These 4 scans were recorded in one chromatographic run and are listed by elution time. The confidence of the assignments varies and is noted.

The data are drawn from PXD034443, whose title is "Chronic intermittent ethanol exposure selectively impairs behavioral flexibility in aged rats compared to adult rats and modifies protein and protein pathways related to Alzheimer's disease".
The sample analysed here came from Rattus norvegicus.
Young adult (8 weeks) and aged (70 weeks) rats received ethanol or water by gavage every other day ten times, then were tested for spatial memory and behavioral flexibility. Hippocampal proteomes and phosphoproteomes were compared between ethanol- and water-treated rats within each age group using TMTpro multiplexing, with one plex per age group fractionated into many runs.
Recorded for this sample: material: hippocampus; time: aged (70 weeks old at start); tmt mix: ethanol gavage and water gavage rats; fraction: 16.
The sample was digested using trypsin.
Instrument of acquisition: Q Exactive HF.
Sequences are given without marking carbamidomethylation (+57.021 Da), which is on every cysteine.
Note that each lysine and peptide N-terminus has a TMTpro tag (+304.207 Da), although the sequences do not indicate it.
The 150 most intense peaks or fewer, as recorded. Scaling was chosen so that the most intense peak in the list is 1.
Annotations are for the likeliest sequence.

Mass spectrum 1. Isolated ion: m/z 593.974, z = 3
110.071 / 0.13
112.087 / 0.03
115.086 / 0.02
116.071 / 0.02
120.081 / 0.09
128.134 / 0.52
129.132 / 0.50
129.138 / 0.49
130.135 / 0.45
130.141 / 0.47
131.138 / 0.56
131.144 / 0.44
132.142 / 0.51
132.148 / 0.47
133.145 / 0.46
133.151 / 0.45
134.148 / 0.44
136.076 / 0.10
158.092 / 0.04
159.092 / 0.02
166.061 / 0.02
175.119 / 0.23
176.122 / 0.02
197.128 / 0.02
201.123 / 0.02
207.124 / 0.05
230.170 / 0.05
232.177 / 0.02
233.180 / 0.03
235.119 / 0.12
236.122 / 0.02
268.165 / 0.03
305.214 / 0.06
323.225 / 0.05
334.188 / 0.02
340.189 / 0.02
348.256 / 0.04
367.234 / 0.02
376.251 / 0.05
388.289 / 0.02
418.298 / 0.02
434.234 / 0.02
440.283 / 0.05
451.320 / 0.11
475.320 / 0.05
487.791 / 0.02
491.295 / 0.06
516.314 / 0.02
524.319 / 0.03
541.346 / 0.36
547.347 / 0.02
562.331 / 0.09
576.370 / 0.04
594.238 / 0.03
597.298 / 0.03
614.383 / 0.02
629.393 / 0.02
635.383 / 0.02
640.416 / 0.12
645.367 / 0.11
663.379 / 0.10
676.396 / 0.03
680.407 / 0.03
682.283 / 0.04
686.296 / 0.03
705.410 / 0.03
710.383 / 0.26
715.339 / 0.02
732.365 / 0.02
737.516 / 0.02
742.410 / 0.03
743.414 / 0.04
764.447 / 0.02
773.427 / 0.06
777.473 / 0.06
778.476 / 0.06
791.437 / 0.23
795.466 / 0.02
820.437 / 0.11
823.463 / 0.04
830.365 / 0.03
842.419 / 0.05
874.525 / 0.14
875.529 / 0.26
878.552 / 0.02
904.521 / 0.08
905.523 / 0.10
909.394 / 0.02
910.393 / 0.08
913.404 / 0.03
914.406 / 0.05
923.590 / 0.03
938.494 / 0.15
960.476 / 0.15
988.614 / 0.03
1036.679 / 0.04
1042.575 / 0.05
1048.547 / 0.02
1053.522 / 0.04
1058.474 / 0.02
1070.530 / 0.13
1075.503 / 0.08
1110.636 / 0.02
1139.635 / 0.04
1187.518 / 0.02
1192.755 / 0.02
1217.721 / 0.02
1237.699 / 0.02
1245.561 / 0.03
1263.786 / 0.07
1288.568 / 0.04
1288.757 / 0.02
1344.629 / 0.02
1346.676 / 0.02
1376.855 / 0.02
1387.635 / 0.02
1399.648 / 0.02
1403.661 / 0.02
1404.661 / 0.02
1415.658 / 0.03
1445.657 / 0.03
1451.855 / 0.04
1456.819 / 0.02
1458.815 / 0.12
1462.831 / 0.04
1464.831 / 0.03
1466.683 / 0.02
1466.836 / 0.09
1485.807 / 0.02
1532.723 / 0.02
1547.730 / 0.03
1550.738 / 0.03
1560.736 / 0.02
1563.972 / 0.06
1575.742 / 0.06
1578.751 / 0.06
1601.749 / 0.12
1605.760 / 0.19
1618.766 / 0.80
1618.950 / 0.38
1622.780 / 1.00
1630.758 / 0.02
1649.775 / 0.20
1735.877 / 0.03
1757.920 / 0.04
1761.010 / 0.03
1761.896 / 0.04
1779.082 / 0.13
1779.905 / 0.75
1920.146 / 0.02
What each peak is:
ion	m/z
y1 +R	175.119
y4 +ATS	434.234
y5 +Y	597.298
y6 +L	710.383
y8 +LD[Cation:Na]	960.476
y9 +D	1075.503
y12 +VTE	1404.661
b1 +A	376.251
b2 +V	475.320
b3 +T	576.370
b4 +E	705.410
b5 +D	820.437
b7 +LD[Cation:Na]	1070.530
b9 +LY	1346.676
y1-NH3	158.092
y7-NH3	830.365
y9-NH3	1058.474
y10-NH3	1187.518
y11-NH3	1288.568
y12-NH3	1387.635
a1	348.256
parent	1779.905
imm(R-NH3)	112.087
imm(Y)	136.076
intact tag	305.214
tag reporter	128.134
tag reporter	129.132
tag reporter	129.138
tag reporter	130.135
tag reporter	130.141
tag reporter	131.138
tag reporter	131.144
tag reporter	132.142
tag reporter	132.148
tag reporter	133.145
tag reporter	133.151
tag reporter	134.148
y1 M+1	176.122
Possible sequences:
1. AVTEDLDLYATSR with a sodium ion in place of a proton (+21.982 Da) (unlocalised) [40%]

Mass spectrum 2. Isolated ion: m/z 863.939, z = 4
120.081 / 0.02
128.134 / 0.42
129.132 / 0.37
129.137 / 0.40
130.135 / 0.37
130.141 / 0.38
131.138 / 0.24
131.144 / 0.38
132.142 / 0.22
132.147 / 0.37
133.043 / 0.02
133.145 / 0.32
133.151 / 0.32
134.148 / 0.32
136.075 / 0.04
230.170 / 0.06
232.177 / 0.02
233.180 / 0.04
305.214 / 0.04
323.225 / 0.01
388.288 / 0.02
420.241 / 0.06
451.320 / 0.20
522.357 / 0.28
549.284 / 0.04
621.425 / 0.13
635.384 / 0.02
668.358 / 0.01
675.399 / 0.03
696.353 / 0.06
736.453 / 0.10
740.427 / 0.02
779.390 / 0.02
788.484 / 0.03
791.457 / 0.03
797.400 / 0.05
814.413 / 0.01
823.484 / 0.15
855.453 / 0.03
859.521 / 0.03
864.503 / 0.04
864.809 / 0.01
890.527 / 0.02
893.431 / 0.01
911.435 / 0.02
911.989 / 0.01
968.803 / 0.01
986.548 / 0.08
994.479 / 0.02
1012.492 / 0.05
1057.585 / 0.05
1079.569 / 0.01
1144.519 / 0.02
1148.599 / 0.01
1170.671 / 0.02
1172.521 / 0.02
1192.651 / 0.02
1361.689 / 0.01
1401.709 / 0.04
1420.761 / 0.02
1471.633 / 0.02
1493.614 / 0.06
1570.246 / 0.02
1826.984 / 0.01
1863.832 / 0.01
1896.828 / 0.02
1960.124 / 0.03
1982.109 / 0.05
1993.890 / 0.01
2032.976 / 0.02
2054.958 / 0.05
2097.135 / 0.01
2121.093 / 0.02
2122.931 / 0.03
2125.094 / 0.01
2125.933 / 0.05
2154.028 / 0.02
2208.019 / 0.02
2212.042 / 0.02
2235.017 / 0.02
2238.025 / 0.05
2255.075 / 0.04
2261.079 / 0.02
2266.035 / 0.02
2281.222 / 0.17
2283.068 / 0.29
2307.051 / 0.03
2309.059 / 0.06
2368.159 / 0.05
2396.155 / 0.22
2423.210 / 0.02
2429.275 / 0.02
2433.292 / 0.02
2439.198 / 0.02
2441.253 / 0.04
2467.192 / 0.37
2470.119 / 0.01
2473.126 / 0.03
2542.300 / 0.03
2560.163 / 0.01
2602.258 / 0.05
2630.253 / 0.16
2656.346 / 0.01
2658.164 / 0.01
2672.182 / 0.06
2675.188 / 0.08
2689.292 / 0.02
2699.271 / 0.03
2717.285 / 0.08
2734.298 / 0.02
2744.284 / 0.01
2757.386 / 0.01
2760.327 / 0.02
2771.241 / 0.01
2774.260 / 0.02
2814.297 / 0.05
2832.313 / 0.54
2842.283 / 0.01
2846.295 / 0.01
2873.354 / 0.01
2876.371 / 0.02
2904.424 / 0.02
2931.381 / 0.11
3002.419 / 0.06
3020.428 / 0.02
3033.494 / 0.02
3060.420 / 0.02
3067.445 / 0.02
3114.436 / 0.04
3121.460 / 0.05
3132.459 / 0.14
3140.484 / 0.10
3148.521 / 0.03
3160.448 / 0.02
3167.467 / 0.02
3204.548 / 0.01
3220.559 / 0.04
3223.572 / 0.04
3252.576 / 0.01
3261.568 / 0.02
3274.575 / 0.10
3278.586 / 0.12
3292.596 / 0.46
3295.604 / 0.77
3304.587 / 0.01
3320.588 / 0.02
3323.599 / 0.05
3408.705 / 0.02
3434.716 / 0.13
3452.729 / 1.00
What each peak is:
ion	m/z
y1 +K	451.320
y2 +A	522.357
y3 +V	621.425
y4 +D	736.453
y5 +S	823.484
y6 +Y	986.548
y7 +A	1057.585
y8 +I	1170.671
y12	1982.109
y13 +D	2097.135
y15 +PS	2281.222
y16 +C	2441.253
y16+++	814.413
y17 +T	2542.300
y18 +N	2656.346
y19 +T	2757.386
y21 +EF	3033.494
b1 +D	420.241
b2 +E	549.284
b3 +F	696.353
b4 +T	797.400
b5 +N	911.435
b6 +T	1012.492
b7 +C	1172.521
b10 +PSD	1471.633
b12 +KE[Cation:Na]	2054.958
b13 +V	2154.028
b14 +E	2283.068
b15 +I	2396.155
b16 +A	2467.192
b17 +Y	2630.253
b18 +S	2717.285
b19 +D	2832.313
b20 +V	2931.381
b21 +A	3002.419
b4-H2O	779.390
b5-H2O	893.431
b6-H2O	994.479
b14-NH3	2266.035
b18-H2O	2699.271
b19-H2O	2814.297
a3	668.358
a7	1144.519
a14	2255.075
a15	2368.159
a16	2439.198
a17	2602.258
a18	2689.292
parent	3452.729
imm(F)	120.081
imm(C(cam))	133.043
imm(Y)	136.075
intact tag	305.214
tag reporter	128.134
tag reporter	129.132
tag reporter	129.137
tag reporter	130.135
tag reporter	130.141
tag reporter	131.138
tag reporter	131.144
tag reporter	132.142
tag reporter	132.147
tag reporter	133.145
tag reporter	133.151
tag reporter	134.148
Possible sequences:
1. DEFTNTCPSDKEVEIAYSDVAK with a sodium ion in place of a proton (+21.982 Da); the site is not settled [90%]

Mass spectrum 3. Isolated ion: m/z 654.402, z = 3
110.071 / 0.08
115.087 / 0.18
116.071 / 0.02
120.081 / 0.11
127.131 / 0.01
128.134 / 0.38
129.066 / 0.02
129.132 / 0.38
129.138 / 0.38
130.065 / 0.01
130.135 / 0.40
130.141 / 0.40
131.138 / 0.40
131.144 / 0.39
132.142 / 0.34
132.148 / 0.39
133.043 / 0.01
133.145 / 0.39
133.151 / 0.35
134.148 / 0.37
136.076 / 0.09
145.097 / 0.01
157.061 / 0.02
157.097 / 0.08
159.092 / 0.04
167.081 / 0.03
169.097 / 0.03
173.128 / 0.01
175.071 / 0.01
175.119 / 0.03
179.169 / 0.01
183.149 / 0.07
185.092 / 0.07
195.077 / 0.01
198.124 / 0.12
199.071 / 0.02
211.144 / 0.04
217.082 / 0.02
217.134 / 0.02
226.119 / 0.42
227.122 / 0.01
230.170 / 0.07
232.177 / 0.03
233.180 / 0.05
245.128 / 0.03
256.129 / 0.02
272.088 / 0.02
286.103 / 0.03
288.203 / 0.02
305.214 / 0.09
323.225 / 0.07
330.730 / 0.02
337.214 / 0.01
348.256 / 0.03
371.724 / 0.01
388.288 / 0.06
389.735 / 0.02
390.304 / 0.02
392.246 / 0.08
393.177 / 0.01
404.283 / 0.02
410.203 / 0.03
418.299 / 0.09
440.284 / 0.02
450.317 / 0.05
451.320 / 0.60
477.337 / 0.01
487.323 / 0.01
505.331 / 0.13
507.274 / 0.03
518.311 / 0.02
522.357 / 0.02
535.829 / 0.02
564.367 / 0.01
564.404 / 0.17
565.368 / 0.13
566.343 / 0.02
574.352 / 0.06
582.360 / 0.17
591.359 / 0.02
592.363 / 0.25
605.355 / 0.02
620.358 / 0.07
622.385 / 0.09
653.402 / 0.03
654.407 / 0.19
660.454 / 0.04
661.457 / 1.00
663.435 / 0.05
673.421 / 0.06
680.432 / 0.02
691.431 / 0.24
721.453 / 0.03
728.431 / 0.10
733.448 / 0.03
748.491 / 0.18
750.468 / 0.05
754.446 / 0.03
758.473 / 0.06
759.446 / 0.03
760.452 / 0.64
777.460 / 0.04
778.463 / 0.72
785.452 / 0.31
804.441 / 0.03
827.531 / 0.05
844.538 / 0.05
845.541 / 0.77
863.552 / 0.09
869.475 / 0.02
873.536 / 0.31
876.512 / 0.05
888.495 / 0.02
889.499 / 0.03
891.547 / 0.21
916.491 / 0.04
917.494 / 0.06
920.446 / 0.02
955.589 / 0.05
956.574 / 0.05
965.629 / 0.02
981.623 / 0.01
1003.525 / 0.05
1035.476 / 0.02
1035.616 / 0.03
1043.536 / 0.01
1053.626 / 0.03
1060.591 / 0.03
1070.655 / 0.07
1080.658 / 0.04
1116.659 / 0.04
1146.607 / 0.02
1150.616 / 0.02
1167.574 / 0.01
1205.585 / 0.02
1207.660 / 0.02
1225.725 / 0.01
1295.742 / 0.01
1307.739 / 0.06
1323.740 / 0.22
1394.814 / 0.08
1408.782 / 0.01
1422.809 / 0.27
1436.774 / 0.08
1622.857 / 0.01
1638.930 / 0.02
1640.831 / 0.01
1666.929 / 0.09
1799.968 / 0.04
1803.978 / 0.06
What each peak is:
ion	m/z
y1 +K	451.320
y2 +L	564.404
y3 +P	661.457
y4 +S	748.491
y5 +P	845.541
y7 +PQ	1070.655
y7++	535.829
b1 +S	392.246
b2 +L	505.331
b3 +S	592.363
b4 +V	691.431
b5 +S	778.463
b6 +I	891.547
b8 +PQ	1116.659
y5-H2O	827.531
y6-H2O	955.589
y6-NH3	956.574
y7-NH3	1053.626
b2-H2O	487.323
b3-H2O	574.352
b4-H2O	673.421
b5-H2O	760.452
b6-H2O	873.536
a2	477.337
a3	564.367
a4	663.435
a5	750.468
a6	863.552
parent+++	654.407
int PS-CO	157.097
int PS-H2O	167.081
int IP-CO	183.149
int PS	185.092
int PQ-CO	198.124
int IP	211.144
int PQ	226.119
int PQPS	410.203
intact tag	305.214
tag reporter	127.131
tag reporter	128.134
tag reporter	129.132
tag reporter	129.138
tag reporter	130.135
tag reporter	130.141
tag reporter	131.138
tag reporter	131.144
tag reporter	132.142
tag reporter	132.148
tag reporter	133.145
tag reporter	133.151
tag reporter	134.148
int PQ M+1	227.122
Possible sequences:
1. SLSVSIPQPSPLK [99%]
Modifications: only the fixed ones; Explained intensity: 73%

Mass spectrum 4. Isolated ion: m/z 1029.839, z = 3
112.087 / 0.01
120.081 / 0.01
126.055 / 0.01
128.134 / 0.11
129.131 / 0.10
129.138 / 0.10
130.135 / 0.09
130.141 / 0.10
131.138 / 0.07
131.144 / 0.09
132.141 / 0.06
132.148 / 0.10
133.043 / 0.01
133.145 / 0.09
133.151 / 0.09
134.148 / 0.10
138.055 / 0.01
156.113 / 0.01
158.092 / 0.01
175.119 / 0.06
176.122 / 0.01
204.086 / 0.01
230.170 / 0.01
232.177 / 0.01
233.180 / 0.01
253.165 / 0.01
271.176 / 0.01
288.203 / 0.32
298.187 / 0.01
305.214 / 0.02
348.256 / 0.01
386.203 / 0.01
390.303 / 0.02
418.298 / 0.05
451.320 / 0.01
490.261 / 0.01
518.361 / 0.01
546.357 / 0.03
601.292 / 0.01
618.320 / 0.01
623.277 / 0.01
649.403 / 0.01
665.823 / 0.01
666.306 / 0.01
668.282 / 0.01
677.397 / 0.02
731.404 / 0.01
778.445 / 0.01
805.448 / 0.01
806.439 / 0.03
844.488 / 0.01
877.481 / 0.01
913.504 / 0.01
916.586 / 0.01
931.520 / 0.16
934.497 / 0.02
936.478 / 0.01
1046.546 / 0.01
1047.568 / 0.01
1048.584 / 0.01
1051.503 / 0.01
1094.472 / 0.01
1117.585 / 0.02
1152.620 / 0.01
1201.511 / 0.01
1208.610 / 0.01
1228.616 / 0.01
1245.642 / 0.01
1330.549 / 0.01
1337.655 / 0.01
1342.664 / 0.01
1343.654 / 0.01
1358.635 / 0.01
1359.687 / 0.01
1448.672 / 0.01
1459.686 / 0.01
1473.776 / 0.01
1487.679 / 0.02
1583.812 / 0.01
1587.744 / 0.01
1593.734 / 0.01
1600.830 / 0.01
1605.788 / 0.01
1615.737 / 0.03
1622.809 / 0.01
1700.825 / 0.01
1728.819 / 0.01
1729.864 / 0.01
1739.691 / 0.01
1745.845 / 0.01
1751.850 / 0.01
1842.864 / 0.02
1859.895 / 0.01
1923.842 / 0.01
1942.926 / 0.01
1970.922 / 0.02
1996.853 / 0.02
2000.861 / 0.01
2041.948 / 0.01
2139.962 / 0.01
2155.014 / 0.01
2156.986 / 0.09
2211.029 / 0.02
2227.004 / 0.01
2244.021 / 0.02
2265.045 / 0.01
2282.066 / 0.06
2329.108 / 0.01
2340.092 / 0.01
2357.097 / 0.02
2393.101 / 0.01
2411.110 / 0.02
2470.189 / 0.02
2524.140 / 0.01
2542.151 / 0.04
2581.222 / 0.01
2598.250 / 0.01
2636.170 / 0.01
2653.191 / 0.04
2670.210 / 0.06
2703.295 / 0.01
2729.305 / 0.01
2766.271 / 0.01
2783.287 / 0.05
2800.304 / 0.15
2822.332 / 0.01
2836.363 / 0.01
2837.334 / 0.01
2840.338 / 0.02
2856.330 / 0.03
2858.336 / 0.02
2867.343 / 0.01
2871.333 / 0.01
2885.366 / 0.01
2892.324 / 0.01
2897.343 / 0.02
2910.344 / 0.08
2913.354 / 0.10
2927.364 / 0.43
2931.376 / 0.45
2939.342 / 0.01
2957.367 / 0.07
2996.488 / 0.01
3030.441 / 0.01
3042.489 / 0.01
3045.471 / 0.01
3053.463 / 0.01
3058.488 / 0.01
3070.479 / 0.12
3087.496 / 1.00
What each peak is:
ion	m/z
y1 +R	175.119
y2 +I	288.203
y4 +SD	490.261
y5 +Q	618.320
y6 +L	731.404
y7 +L	844.488
y8 +S	931.520
y9 +D	1046.546
y10 +A	1117.585
y11 +Q	1245.642
y12 +N	1359.687
y14 +QL	1600.830
y15 +E	1729.864
y19	2211.029
y20 +A	2282.066
y21 +E	2411.110
y22 +M	2542.151
y23 +Q	2670.210
b1 +L	418.298
b2 +Q	546.357
b3 +M	677.397
b4 +E	806.439
b5 +A	877.481
b6 +G	934.497
b9 +LCE[Cation:Na]	1358.635
b10 +E	1487.679
b11 +Q	1615.737
b12 +L	1728.819
b13 +N	1842.864
b14 +Q	1970.922
b15 +A	2041.948
b16 +D	2156.986
b17 +S	2244.021
b18 +L	2357.097
b19 +L	2470.189
b20 +Q	2598.250
b22 +SD	2800.304
y1-NH3	158.092
y2-NH3	271.176
y3-NH3	386.203
y5-NH3	601.292
y8-H2O	913.504
y11-NH3	1228.616
y12-NH3	1342.664
y14-NH3	1583.812
y20-NH3	2265.045
y21-H2O	2393.101
y22-H2O	2524.140
y23-NH3	2653.191
b16-NH3	2139.962
b17-NH3	2227.004
b18-NH3	2340.092
b20-NH3	2581.222
b22-NH3	2783.287
a1	390.303
a2	518.361
a3	649.403
a4	778.445
a10	1459.686
a11	1587.744
a12	1700.825
a14	1942.926
a18	2329.108
parent	3087.496
imm(R-NH3)	112.087
imm(C(cam))	133.043
intact tag	305.214
tag reporter	128.134
tag reporter	129.131
tag reporter	129.138
tag reporter	130.135
tag reporter	130.141
tag reporter	131.138
tag reporter	131.144
tag reporter	132.141
tag reporter	132.148
tag reporter	133.145
tag reporter	133.151
tag reporter	134.148
y1 M+1	176.122
Possible sequences:
1. LQMEAGLCEEQLNQADSLLQSDIR + a sodium ion in place of a proton (+21.982 Da) (site open) [90%]